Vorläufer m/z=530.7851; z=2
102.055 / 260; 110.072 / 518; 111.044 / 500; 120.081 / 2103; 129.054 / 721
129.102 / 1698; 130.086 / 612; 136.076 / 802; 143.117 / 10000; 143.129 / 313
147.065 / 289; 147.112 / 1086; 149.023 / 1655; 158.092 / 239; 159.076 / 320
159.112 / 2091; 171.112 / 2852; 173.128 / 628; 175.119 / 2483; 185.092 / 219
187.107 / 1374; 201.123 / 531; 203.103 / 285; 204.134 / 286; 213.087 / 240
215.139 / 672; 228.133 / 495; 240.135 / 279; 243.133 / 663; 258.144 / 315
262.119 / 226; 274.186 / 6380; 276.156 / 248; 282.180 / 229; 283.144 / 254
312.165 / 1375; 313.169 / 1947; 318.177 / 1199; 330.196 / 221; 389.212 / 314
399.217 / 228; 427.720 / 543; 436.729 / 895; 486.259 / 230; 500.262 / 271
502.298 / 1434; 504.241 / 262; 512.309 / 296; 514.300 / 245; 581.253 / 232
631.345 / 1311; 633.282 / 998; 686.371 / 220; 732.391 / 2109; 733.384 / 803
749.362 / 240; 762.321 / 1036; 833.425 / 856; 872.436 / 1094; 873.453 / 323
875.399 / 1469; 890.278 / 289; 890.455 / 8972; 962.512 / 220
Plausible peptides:
  AVGTTELN[Deamidated]VR [99%]
Elemental formula: C44H77N13O17; Calculated monoisotopic mass: 1059.5560 Da; Matched intensity: 60%; Bonds covered: 8 of 9; Protein: Multifunctional protein pyr1-3 (pyr1-3, P20054); Species: Dictyostelium discoideum
Matched peaks:
102.055 / 260 [immonium E]; 110.072 / 518 [unassigned]; 111.044 / 500 [unassigned]; 120.081 / 2103 [unassigned]; 129.054 / 721 [unassigned]
129.102 / 1698 [unassigned]; 130.086 / 612 [unassigned]; 136.076 / 802 [unassigned]; 143.117 / 10000 [a_2]; 143.129 / 313 [unassigned]
147.065 / 289 [unassigned]; 147.112 / 1086 [unassigned]; 149.023 / 1655 [unassigned]; 158.092 / 239 [y_1-NH3]; 159.076 / 320 [int GT]
159.112 / 2091 [unassigned]; 171.112 / 2852 [b_2]; 173.128 / 628 [unassigned]; 175.119 / 2483 [y_1]; 185.092 / 219 [int TT-H2O]
187.107 / 1374 [unassigned]; 201.123 / 531 [unassigned]; 203.103 / 285 [int TT]; 204.134 / 286 [unassigned]; 213.087 / 240 [unassigned]
215.139 / 672 [int EL-CO]; 228.133 / 495 [b_3]; 240.135 / 279 [int VGT-H2O]; 243.133 / 663 [int EL]; 258.144 / 315 [int VGT]
262.119 / 226 [unassigned]; 274.186 / 6380 [y_2]; 276.156 / 248 [unassigned]; 282.180 / 229 [unassigned]; 283.144 / 254 [unassigned]
312.165 / 1375 [unassigned]; 313.169 / 1947 [unassigned]; 318.177 / 1199 [unassigned]; 330.196 / 221 [unassigned]; 389.212 / 314 [y_3]
399.217 / 228 [unassigned]; 427.720 / 543 [unassigned]; 436.729 / 895 [y_8-H2O++]; 486.259 / 230 [y_9-H2O++]; 500.262 / 271 [unassigned]
502.298 / 1434 [y_4]; 504.241 / 262 [unassigned]; 512.309 / 296 [unassigned]; 514.300 / 245 [unassigned]; 581.253 / 232 [unassigned]
631.345 / 1311 [y_5]; 633.282 / 998 [unassigned]; 686.371 / 220 [unassigned]; 732.391 / 2109 [y_6]; 733.384 / 803 [unassigned]
749.362 / 240 [unassigned]; 762.321 / 1036 [unassigned]; 833.425 / 856 [y_7]; 872.436 / 1094 [y_8-H2O]; 873.453 / 323 [unassigned]
875.399 / 1469 [unassigned]; 890.278 / 289 [unassigned]; 890.455 / 8972 [y_8]; 962.512 / 220 [unassigned]

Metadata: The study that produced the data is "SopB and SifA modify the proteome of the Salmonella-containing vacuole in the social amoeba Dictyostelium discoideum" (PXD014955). Species in the dataset: Dictyostelium discoideum and Salmonella enterica subsp. enterica serovar Typhimurium str. 14028S. The sample: fraction: gel slice 2. Protein digestion was performed with trypsin. Peptides were fragmented with HCD and the spectra were recorded on Q Exactive.